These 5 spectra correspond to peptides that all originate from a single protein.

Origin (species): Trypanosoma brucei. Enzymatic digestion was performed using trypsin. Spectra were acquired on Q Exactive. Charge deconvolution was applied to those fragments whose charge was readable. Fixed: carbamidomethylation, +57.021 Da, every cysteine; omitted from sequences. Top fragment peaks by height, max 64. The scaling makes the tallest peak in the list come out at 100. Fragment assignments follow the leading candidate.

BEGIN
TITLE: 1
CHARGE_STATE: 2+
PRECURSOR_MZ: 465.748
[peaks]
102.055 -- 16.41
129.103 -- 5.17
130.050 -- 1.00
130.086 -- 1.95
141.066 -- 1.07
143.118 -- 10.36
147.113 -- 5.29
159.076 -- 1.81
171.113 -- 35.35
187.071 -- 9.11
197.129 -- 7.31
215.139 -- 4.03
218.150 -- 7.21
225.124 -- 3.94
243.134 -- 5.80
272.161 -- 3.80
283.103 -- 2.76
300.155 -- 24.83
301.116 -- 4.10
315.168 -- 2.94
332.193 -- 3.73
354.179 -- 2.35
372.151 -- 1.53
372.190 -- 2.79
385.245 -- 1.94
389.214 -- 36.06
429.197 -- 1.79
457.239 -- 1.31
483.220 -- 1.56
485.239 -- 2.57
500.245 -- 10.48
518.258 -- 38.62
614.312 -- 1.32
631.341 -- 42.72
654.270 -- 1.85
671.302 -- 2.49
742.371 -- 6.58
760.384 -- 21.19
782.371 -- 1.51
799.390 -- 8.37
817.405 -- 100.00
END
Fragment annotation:
ion	m/z
y1+ +K	147.113
y2+ +A	218.150
y3+ +N	332.193
y4+ +G	389.214
y5+ +E	518.258
y6+ +L	631.341
y7+ +E	760.384
y8+ +G	817.405
b2+ +LG	171.113
b3+ +E	300.155
y1-H2O+	129.103
y1-NH3+	130.086
y3-NH3+	315.168
y4-NH3+	372.190
y5-H2O+	500.245
y6-NH3+	614.312
y7-H2O+	742.371
y8-H2O+	799.390
a2+	143.118
a3+	272.161
precursor-NH3++	457.239
internal GE-CO	159.076
internal GE	187.071
internal EL-CO	215.139
internal EL-H2O	225.124
internal EL	243.134
internal EGN-H2O	283.103
internal EGN	301.116
internal EGNA	372.151
internal GELE	429.197
Imm-E	102.055
Hits:
#1 LGELEGNAK, near certain, 99%

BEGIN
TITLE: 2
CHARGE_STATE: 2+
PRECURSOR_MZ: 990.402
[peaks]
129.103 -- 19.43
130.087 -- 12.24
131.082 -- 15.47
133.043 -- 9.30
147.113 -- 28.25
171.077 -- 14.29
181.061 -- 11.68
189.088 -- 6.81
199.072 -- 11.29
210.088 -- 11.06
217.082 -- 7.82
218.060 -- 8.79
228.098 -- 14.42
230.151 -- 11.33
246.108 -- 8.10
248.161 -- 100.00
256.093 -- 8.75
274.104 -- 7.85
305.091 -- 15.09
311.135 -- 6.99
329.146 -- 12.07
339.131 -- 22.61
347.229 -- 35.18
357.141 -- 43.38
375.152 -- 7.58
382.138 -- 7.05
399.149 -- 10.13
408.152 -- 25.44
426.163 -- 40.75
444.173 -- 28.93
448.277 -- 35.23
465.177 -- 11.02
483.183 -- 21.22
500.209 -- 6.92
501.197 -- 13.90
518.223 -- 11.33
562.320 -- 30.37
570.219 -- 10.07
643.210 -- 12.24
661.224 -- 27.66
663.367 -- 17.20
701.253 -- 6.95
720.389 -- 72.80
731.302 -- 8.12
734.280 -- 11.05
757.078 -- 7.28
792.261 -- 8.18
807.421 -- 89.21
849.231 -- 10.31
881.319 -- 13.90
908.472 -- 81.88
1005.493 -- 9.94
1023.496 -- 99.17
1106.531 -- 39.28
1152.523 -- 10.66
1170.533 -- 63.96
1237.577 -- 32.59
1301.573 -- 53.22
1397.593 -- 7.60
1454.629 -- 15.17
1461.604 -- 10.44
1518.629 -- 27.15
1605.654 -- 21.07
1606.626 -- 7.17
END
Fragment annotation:
ion	m/z
y1+ +K	147.113
y2+ +T	248.161
y3+ +V	347.229
y4+ +T	448.277
y5+ +N	562.320
y6+ +T	663.367
y7+ +G	720.389
y8+ +S	807.421
y9+ +T	908.472
y10+ +D	1023.496
y11+ +M[+15.9949]	1170.533
y12+ +M	1301.573
y13+ +C	1461.604
y13++	731.302
y14+ +G	1518.629
y15+ +S	1605.654
b2+ +ES	217.082
b3+ +G	274.104
b4+ +T	375.152
y1-H2O+	129.103
y1-NH3+	130.087
y2-H2O+	230.151
y10-H2O+	1005.493
y11-CH4SO+	1106.531
y11-H2O+	1152.523
y12-CH4SO+	1237.577
y14-CH4SO+	1454.629
b2-H2O+	199.072
b3-H2O+	256.093
b4-H2O+	357.141
b5-H2O+	444.173
b6-H2O+	501.197
b7-H2O+	661.224
b8-H2O+	792.261
a2+	189.088
a3+	246.108
internal GC	218.060
internal SGC	305.091
Imm-C(cam)	133.043
Hits:
#1 ESGTSGCMM[+15.9949]DTSGTNTVTK, near certain, 99%

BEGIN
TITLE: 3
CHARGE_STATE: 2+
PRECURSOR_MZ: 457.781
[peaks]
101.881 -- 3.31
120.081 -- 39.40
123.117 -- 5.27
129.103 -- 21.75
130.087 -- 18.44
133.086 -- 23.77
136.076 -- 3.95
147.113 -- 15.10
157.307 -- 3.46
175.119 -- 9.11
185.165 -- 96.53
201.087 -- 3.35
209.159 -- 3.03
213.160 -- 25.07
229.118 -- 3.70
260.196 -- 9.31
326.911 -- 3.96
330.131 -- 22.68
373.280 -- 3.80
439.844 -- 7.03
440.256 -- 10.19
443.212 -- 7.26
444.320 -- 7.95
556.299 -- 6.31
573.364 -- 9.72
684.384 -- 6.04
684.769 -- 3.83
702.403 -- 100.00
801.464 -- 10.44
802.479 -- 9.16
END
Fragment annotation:
ion	m/z
y1+ +K	147.113
y2+ +L	260.196
y3+ +L	373.280
y4+ +A	444.320
y5+ +E	573.364
y6+ +E	702.403
y7+ +V	801.464
b2+ +LV	213.160
y1-H2O+	129.103
y1-NH3+	130.087
a2+	185.165
internal EA	201.087
internal VE	229.118
internal EEA	330.131
internal EEAL	443.212
Hits:
#1 LVEEALLK, near certain, 99%

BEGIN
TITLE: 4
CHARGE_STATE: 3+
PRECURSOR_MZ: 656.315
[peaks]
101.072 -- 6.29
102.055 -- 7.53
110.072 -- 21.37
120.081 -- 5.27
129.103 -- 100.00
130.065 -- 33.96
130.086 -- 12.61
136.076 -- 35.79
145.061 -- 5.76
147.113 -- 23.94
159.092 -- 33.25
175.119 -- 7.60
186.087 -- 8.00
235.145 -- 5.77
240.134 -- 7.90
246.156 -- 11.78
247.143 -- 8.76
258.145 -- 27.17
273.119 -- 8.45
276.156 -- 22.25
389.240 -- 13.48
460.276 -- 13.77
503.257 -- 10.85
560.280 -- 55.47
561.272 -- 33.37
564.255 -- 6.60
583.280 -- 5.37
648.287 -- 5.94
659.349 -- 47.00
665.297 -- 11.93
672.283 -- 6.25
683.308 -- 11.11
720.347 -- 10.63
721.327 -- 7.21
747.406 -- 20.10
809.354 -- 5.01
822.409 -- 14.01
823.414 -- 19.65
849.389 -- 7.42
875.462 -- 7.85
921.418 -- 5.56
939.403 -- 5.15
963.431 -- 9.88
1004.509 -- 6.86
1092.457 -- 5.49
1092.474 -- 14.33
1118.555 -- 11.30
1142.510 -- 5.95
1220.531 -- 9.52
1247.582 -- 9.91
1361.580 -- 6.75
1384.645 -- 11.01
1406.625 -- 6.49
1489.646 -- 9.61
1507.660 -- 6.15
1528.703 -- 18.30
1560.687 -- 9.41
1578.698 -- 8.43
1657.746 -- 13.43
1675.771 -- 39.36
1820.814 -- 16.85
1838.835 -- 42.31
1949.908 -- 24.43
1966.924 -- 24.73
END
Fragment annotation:
ion	m/z
y1+ +K	147.113
y2+ +E	276.156
y3+ +I	389.240
y4+ +A	460.276
y6+ +WT	747.406
y7+ +Q	875.462
y8+ +E	1004.509
y9+ +N	1118.555
y10+ +E	1247.582
y11+ +H	1384.645
y13+ +SG	1528.703
y14+ +F	1675.771
y15+ +Y	1838.835
b6+	720.347
b7+ +E	849.389
b8+ +N	963.431
b9+ +E	1092.474
b10+ +Q	1220.531
b11+ +W	1406.625
b12+ +T	1507.660
b13+ +A	1578.698
b15+ +IE	1820.814
y1-H2O+	129.103
y1-NH3+	130.086
y2-H2O+	258.145
y14-H2O+	1657.746
b12-H2O+	1489.646
b13-H2O+	1560.687
precursor+	1966.924
internal SG	145.061
Imm-Q	101.072
Imm-E	102.055
Imm-H	110.072
Imm-F	120.081
Imm-Y	136.076
Imm-W	159.092
Hits:
#1 KYFSGHENEQWTAIEK, near certain, 99%

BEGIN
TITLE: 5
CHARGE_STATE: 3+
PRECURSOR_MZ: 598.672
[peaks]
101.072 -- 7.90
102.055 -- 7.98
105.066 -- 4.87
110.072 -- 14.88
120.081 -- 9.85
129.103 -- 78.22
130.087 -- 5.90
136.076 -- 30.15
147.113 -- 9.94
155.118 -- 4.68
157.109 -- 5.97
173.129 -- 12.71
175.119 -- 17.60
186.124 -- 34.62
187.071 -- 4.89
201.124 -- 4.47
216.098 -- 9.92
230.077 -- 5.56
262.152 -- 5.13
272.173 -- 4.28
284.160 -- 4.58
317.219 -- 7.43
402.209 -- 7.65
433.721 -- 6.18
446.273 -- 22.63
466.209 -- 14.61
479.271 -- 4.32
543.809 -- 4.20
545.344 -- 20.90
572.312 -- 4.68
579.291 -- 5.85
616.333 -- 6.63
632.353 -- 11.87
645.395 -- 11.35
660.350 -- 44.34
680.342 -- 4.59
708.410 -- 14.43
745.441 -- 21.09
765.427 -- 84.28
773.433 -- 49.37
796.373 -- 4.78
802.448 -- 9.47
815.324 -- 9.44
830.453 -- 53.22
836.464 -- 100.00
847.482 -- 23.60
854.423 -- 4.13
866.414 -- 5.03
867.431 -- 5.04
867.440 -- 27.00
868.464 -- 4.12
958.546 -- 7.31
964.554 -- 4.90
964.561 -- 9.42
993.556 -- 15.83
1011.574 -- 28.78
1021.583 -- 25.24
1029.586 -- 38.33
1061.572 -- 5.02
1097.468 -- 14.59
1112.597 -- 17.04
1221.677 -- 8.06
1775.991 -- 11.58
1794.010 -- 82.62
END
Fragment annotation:
ion	m/z
y1+ +R	175.119
y4+ +GLT	446.273
y5+ +V	545.344
y6+ +Y	708.410
y7+ +G	765.427
y8+ +A	836.464
y9+ +K	964.561
y10+ +G	1021.583
b6+	660.350
b7+ +L	773.433
b8+ +G	830.453
b9+ +K	958.546
b10+ +A	1029.586
b11++ +G	543.809
y1-H2O+	157.109
y3-H2O++	186.124
b5-H2O+	479.271
b10-H2O+	1011.574
b12-H2O++	616.333
a6+	632.353
a7+	745.441
precursor+	1794.010
Imm-Y	136.076
Hits:
#1 RPAATYLGKAGYVGLTR, near certain, 99%

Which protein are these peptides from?
Variant surface glycoprotein MITAT 1.2 (P26332).

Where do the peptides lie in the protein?
ESGTSGCMMDTSGTNTVTK (143-161), RPAATYLGKAGYVGLTR (182-198), LVEEALLK (303-310), KYFSGHENEQWTAIEK (325-340), LGELEGNAK (360-368).

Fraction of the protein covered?
69 of 476 residues (14%).